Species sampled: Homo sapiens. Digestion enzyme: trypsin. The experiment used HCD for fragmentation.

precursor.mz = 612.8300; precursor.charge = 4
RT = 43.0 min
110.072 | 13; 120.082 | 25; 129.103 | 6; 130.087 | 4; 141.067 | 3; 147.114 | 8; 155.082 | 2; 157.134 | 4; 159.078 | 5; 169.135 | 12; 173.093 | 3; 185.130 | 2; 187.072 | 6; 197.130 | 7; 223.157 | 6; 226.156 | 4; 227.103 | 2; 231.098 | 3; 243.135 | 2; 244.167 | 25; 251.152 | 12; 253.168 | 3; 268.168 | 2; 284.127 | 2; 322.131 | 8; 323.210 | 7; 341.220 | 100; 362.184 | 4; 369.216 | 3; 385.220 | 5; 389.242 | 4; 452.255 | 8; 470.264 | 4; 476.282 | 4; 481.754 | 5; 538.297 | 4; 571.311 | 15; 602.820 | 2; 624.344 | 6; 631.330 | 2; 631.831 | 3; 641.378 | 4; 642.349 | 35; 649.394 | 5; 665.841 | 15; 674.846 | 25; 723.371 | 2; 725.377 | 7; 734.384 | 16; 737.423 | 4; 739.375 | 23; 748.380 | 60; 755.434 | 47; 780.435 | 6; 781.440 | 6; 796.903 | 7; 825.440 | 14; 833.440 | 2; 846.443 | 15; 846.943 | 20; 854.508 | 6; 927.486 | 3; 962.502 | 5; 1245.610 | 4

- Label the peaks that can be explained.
  m/z 110.072: imm H
m/z 120.082: imm F
m/z 129.103: y1-H2O
m/z 130.087: y1-NH3
m/z 147.114: y1
m/z 155.082: internal-AT-H2O
m/z 157.134: internal-LA-CO
m/z 159.078: internal-EG-CO
m/z 169.135: internal-PV-CO
m/z 173.093: internal-AT
m/z 185.130: internal-LA
m/z 187.072: internal-EG
m/z 197.130: internal-PV
m/z 223.157: internal-HL-CO
m/z 226.156: y2-H2O
m/z 227.103: internal-EP
m/z 231.098: internal-TE
m/z 243.135: internal-LE
m/z 244.167: y2
m/z 251.152: internal-HL
m/z 253.168: b2-NH3
m/z 323.210: y3-H2O
m/z 341.220: y3
m/z 369.216: y7-H2O++
m/z 385.220: b3
m/z 452.255: y4-H2O
m/z 470.264: y4
m/z 476.282: y9++
m/z 571.311: y5
m/z 624.344: b5-NH3
m/z 641.378: b5
m/z 642.349: y6
m/z 737.423: y7-H2O
m/z 755.434: y7
m/z 854.508: y8

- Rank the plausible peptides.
  1) LRDKQWHLEGSFPVLATEPPK (confidence 90%)

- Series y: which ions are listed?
  y1, y2, y3, y4, y5, y6, y7, y8 and y9.